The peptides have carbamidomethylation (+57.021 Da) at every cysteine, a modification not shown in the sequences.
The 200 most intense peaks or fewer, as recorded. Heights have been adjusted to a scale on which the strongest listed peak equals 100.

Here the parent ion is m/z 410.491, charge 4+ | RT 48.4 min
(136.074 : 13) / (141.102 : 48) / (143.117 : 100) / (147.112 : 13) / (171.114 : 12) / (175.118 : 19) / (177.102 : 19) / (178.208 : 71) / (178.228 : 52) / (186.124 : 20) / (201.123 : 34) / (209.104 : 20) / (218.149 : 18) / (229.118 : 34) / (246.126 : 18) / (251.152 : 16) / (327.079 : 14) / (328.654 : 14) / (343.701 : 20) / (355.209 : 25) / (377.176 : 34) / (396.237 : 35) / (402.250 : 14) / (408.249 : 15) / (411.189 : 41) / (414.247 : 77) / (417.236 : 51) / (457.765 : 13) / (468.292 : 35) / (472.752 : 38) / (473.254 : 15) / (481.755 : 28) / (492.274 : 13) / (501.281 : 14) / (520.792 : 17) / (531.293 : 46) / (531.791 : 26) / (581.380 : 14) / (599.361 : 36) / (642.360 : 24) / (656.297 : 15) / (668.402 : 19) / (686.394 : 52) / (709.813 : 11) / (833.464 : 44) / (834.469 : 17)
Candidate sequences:
* K[GG]LSRPFQSIIHAK: 99%
Mods: a diglycine remnant of ubiquitin on K1
Molecular formula: C74H123N23O19
Calculated monoisotopic mass: 1637.9366 Da
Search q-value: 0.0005
Source protein: Mitogen-activated protein kinase 14 (MAPK14, Q16539)
Location: 54-66
Species: Homo sapiens
Neutral mass: 1637.935 Da
Ions assigned:
* 147.112 = y1
* 201.123 = y2-NH3
* 218.149 = y2
* 355.209 = y3
* 468.292 = y4
* 520.792 = y9++
* 581.380 = y5
* 599.361 = b4
* 642.360 = y11++
* 668.402 = y6

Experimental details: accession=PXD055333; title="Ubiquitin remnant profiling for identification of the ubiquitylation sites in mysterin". Derived from Homo sapiens. Recorded for this sample: strain: HEK293T; material: cells; extract: K-ε-GG ubiquitin remnant peptide enrichment. The digestion used trypsin. MS/MS on Orbitrap Fusion Lumos, fragmentation by HCD.